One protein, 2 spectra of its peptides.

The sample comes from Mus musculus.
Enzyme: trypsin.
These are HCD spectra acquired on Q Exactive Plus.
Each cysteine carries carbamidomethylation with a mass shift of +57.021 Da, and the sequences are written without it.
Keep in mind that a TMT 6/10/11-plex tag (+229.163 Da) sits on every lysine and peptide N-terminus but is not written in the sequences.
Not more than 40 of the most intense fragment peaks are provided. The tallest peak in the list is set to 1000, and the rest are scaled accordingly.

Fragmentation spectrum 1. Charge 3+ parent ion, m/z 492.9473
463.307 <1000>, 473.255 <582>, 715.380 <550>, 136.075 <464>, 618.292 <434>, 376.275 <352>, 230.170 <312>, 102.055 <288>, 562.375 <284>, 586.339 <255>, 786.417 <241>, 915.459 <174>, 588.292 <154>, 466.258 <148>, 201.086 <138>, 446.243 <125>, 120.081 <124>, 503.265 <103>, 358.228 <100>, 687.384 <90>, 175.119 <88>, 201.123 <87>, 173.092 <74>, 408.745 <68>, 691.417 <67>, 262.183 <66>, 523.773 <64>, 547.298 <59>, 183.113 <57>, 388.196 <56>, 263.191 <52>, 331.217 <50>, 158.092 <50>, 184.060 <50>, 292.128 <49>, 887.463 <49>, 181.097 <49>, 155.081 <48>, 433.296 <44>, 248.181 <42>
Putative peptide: QDLEAEVSK
Confidence in the match: 0.99
Identified fragments:
102.055,E immonium
173.092,internal EA-CO
201.086,internal EA
230.170,cleaved tag
358.228,b1
376.275,y1
463.307,y2
473.255,b2
562.375,y3
586.339,b3
687.384,a4
691.417,y4
715.380,b4
786.417,b5
887.463,a6
915.459,b6

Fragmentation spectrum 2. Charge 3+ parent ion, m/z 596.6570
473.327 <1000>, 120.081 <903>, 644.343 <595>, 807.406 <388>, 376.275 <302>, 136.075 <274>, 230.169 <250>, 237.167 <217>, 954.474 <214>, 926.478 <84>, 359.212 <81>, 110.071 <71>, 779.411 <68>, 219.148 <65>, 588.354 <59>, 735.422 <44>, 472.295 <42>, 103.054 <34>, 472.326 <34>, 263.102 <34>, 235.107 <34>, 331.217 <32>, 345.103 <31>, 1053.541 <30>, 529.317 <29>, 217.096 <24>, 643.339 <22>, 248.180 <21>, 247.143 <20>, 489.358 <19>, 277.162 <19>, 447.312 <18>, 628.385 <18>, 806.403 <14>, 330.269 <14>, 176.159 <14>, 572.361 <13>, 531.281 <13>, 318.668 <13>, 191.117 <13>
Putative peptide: ELGDYFVFDPK
Confidence in the match: 0.99
Identified fragments:
120.081,F immonium
136.075,Y immonium
219.148,internal FV-CO
230.169,cleaved tag
235.107,internal FD-CO
237.167,y2^2
247.143,internal FV
263.102,internal FD
331.217,a1
359.212,b1
376.275,y1
472.295,b2
473.327,y2
529.317,b3
588.354,y3
644.343,b4
735.422,y4
779.411,a5
807.406,b5
926.478,a6
954.474,b6
1053.541,b7

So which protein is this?
Protein diaphanous homolog 1 (Diaph1, O08808).

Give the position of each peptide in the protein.
QDLEAEVSK (526-534), ELGDYFVFDPK (1100-1110).

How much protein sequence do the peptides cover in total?
20 of its 1255 residues (2%).